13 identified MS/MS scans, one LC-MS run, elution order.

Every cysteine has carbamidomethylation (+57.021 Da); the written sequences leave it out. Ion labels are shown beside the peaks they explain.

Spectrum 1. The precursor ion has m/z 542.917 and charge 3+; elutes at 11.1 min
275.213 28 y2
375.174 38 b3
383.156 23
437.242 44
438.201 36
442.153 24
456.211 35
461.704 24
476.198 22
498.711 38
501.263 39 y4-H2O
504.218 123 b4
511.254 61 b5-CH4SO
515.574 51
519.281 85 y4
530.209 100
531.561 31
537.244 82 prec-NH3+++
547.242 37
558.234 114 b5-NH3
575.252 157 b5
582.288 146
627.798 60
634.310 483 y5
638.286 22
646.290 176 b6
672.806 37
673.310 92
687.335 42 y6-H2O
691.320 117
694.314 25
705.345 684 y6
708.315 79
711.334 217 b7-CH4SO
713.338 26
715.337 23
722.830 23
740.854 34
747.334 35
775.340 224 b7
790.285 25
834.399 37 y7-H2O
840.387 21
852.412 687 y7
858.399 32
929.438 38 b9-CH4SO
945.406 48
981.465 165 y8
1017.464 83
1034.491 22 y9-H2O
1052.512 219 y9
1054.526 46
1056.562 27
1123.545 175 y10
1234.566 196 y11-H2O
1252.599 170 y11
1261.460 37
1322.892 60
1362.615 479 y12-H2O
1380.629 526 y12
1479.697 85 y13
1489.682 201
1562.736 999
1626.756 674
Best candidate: M(ox)VQEAAEFADEDKK - near certain
Modified residues: oxidation on M1
Share of listed intensity explained: 61%

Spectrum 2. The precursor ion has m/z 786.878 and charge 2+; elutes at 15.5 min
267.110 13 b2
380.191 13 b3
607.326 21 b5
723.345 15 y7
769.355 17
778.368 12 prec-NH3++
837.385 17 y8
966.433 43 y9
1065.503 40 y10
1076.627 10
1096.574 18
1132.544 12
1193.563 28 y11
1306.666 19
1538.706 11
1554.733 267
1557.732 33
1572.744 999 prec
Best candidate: EHLQVENGFDTGAR - very likely
Modified residues: none
Share of listed intensity explained: 76%
Taxon: Phytophthora nicotianae

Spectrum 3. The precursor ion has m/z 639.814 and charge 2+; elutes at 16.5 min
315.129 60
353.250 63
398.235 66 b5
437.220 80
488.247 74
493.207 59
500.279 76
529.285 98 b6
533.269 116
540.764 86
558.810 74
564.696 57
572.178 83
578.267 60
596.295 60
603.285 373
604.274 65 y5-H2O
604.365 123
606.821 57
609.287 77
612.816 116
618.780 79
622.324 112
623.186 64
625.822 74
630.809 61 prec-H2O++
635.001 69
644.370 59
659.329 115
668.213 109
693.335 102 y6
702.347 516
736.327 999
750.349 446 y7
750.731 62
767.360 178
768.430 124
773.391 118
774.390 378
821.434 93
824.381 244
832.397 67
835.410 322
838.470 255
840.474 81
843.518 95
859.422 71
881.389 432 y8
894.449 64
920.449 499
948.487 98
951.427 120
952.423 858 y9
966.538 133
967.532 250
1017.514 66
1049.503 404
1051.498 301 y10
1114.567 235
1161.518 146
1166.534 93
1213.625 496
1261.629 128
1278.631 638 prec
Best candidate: AGVVAMGAVSCEK - very likely
Modified residues: only the fixed ones
Share of listed intensity explained: 26%

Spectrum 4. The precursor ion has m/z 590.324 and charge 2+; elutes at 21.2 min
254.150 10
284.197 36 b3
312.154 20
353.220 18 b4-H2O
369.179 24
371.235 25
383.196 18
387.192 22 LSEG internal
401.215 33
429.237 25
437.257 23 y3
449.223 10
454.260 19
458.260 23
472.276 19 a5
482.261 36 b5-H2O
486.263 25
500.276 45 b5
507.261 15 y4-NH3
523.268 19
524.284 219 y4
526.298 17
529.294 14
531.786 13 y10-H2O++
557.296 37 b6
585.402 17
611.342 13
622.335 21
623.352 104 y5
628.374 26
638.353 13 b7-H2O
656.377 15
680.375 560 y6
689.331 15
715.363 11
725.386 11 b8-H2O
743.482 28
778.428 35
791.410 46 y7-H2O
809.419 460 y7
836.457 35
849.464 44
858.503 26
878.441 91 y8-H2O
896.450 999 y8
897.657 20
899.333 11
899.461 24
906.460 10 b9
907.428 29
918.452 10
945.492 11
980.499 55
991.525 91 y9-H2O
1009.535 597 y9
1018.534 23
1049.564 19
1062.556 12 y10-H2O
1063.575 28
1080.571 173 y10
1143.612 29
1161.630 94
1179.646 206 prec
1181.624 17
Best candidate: VALSEGVSYVR - near certain
Modified residues: none
Share of listed intensity explained: 80%
Taxon: Phytophthora nicotianae

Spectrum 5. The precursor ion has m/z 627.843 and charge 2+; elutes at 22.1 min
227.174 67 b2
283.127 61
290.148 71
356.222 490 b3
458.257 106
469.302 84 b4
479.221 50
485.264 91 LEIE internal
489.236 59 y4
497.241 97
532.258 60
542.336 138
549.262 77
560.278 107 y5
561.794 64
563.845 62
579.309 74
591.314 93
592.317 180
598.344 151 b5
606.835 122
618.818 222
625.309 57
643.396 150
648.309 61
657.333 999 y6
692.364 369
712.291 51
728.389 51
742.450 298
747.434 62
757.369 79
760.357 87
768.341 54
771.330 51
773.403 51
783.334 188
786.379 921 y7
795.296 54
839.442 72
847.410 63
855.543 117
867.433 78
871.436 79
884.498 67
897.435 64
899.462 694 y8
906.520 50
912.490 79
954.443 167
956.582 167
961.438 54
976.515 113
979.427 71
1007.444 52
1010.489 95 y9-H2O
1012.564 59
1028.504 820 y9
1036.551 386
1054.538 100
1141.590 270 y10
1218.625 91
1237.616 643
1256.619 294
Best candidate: LLEIEPANAER - near certain
Modified residues: none
Share of listed intensity explained: 45%

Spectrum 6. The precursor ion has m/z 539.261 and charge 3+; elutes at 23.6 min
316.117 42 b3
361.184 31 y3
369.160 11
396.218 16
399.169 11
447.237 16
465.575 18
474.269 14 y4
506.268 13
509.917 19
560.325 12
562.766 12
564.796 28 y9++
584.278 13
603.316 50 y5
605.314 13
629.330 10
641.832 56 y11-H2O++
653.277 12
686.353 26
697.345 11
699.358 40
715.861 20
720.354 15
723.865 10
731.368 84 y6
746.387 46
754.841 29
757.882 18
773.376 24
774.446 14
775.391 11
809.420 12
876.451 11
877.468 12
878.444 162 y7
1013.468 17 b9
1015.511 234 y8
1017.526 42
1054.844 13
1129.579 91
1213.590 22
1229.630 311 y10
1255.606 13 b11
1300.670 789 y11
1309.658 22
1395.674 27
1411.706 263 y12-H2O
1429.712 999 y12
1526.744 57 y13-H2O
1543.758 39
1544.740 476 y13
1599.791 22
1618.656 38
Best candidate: ADEATLHFQELADR - near certain
Modified residues: none
Share of listed intensity explained: 82%

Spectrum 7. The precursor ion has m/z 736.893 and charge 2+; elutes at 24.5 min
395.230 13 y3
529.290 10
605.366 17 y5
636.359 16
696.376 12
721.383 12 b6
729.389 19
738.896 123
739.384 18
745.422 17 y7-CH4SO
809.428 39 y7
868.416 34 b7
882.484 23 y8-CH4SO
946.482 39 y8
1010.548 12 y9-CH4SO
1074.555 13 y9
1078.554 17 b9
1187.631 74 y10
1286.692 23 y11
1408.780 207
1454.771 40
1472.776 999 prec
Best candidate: WVLQHGM(ox)PIFTK - near certain
Modified residues: oxidation on M7
Share of listed intensity explained: 75%
Taxon: Phytophthora nicotianae

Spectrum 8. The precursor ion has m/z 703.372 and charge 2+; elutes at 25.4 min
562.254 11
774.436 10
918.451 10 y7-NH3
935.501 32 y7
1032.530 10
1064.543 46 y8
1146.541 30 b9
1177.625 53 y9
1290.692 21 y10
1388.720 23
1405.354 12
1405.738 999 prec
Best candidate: DIIEFREENLK - near certain
Modified residues: none
Share of listed intensity explained: 95%

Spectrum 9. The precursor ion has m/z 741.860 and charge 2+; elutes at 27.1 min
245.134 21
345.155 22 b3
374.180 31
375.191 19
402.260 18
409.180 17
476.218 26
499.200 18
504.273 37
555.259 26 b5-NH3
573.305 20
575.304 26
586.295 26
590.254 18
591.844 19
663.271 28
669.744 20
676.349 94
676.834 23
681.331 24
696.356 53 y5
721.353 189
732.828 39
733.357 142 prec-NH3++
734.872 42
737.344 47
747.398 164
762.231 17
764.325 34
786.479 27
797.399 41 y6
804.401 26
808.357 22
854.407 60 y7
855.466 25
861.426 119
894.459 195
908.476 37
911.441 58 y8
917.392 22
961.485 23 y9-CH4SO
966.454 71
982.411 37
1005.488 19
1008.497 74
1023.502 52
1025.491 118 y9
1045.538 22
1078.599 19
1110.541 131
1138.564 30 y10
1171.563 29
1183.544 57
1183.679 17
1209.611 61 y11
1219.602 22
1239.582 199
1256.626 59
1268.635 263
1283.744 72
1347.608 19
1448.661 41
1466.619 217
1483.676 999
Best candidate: LCAINGGTFM(ox)LNR - very likely
Modified residues: oxidation on M10
Share of listed intensity explained: 14%

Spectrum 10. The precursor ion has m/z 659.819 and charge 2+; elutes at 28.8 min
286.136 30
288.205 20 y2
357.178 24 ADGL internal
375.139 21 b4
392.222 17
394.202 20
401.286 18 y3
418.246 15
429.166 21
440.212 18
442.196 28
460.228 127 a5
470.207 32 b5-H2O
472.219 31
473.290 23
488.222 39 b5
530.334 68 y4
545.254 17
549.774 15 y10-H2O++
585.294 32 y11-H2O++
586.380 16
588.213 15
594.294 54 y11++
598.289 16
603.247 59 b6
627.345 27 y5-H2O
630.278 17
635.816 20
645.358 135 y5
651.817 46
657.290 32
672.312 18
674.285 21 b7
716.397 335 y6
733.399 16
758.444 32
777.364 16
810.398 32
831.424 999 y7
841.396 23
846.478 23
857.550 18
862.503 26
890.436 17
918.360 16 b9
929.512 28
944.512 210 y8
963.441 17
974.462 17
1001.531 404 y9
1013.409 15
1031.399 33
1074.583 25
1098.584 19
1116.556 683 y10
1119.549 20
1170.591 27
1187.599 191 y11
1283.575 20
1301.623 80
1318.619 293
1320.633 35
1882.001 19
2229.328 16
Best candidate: MADGLDADEIIR - near certain
Modified residues: none
Share of listed intensity explained: 74%

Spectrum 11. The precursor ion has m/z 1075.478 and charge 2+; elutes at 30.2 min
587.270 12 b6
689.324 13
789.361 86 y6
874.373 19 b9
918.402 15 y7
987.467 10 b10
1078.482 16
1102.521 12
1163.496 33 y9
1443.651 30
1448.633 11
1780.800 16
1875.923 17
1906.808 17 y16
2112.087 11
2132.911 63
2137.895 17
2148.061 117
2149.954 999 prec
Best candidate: GSVLDDGTELNMEPQEMER - very likely
Modified residues: none
Share of listed intensity explained: 79%
Taxon: Phytophthora nicotianae

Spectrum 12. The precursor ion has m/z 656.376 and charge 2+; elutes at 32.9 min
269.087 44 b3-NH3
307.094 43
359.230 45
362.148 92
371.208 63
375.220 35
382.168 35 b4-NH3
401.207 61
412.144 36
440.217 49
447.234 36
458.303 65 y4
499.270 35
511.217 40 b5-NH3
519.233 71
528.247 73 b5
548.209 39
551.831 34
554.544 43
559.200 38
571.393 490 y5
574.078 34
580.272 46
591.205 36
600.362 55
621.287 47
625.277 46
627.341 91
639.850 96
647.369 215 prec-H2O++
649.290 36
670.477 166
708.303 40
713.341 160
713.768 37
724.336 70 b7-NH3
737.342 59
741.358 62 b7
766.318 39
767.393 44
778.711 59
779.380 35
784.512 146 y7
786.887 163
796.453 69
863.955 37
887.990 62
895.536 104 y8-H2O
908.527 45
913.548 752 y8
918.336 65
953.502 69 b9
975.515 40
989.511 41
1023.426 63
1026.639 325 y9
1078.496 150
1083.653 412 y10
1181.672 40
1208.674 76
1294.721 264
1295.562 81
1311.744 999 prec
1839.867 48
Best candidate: NNGIENVLVAIR - near certain
Modified residues: none
Share of listed intensity explained: 56%
Taxon: Phytophthora nicotianae

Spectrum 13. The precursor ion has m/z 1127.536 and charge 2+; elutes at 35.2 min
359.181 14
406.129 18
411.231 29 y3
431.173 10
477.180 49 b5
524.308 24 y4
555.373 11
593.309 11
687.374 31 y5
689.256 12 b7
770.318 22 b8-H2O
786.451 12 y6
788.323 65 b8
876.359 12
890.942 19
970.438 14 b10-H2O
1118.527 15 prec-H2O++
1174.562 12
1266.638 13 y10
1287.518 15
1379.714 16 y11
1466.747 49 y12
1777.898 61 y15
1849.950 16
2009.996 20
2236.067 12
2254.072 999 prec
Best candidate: SSACAPDVSITDYTVYIYTK - very likely
Modified residues: only the fixed ones
Share of listed intensity explained: 89%

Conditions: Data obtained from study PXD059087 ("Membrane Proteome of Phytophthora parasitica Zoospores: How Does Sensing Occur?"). Sample species: Phytophthora nicotianae. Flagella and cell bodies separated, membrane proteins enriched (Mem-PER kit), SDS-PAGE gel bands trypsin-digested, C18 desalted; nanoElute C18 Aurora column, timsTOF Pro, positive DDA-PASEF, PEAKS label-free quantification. Digested with trypsin. Acquisition instrument: timsTOF Pro.